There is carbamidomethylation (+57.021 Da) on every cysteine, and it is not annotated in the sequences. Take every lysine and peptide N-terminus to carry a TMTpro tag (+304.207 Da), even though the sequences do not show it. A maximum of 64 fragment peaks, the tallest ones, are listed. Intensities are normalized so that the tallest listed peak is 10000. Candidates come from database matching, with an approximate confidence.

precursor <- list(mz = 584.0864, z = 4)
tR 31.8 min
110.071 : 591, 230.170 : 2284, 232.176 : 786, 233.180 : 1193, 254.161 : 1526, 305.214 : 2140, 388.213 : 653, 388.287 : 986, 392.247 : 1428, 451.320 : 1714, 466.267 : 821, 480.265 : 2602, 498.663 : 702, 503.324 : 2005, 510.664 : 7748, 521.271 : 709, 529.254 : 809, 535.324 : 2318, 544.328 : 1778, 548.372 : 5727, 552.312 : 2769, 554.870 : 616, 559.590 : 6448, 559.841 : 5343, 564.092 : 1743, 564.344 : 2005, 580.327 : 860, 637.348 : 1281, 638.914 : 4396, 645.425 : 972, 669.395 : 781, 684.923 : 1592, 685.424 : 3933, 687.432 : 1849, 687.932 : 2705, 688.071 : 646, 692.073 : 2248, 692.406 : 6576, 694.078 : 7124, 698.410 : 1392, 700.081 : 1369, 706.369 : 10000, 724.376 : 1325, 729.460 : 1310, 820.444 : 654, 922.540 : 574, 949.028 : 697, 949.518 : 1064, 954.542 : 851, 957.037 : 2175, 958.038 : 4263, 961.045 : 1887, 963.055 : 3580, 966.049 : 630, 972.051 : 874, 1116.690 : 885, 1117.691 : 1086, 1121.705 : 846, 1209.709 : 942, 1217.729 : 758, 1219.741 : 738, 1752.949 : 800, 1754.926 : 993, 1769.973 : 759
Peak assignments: 451.320 (y1); 548.372 (y2); 554.870 (y5 2+); 638.914 (y7 2+); 510.664 (y9 3+); 392.247 (b1); 580.327 (b3); 637.348 (b4); 529.254 (b7 2+); 706.369 (b5-H3PO4); 480.265 (b7-H3PO4 2+); 559.590 (precursor-H3PO4 4+); 729.460 (int(PAGAK)); 305.214 (whole tag); 559.841 (precursor-H3PO4 4+ 13C)
Candidates, best first:
#1 STSGS[+79.9663]PRPAGAKPK (99%)
Calculated mass: 2332.3086 Da; Intensity explained: 39%; Observed mass: 2332.316 Da; Residues whose order the peaks leave open: T2-S3, P6-R7, P8-A9, G10-K12

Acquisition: Derived from Homo sapiens. Sample conditions: strain: HEC-50B; material: cells; time: 12 days culture; extract: phosphopeptides (Fe-NTA enrichment); mixed conditions: wild type and MAPK14 knockout, 2D monolayer and 3D spheroid; fraction: 2. Peptides were produced with trypsin as the protease. MS/MS on Orbitrap Exploris 480, fragmentation by HCD.